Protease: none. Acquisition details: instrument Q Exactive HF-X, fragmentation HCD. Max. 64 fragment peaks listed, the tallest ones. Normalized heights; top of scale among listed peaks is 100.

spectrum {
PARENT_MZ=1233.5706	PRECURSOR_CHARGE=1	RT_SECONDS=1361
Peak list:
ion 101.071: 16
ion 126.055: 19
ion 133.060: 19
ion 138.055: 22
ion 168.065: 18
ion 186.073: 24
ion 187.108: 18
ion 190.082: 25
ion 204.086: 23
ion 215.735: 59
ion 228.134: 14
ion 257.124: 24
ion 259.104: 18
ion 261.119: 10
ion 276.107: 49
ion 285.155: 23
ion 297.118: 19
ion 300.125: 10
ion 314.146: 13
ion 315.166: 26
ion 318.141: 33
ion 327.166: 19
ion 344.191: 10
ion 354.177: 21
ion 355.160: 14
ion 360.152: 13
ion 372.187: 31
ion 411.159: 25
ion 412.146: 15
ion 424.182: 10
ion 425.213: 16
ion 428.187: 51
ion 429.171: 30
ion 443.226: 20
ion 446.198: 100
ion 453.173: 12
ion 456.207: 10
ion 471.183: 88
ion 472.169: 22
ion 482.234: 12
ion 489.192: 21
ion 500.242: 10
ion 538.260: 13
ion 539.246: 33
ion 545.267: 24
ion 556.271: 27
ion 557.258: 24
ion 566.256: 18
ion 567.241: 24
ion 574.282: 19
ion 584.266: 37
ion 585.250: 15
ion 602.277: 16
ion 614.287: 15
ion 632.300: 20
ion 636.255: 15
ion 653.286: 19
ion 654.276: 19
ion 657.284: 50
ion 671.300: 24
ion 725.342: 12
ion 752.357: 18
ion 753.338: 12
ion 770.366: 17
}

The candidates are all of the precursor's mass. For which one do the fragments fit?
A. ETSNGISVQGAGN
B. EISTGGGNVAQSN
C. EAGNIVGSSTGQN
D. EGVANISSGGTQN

A.

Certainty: confident, 99%
Annotated peaks: 133.060: y1, 190.082: y2, 261.119: y3, 318.141: y4, 446.198: y5, 545.267: y6, 632.300: y7, 489.192: b5, 602.277: b6, 614.287: y7-H2O, 584.266: b6-H2O, 585.250: b6-NH3, 671.300: b7-H2O, 770.366: b8-H2O, 574.282: a6, 257.124: internal-QGA, 259.104: internal-SNG, 285.155: internal-NGI, 314.146: internal-QGAG, 315.166: internal-SVQ, 360.152: internal-TSNG, 372.187: internal-SNGI, 101.071: imm Q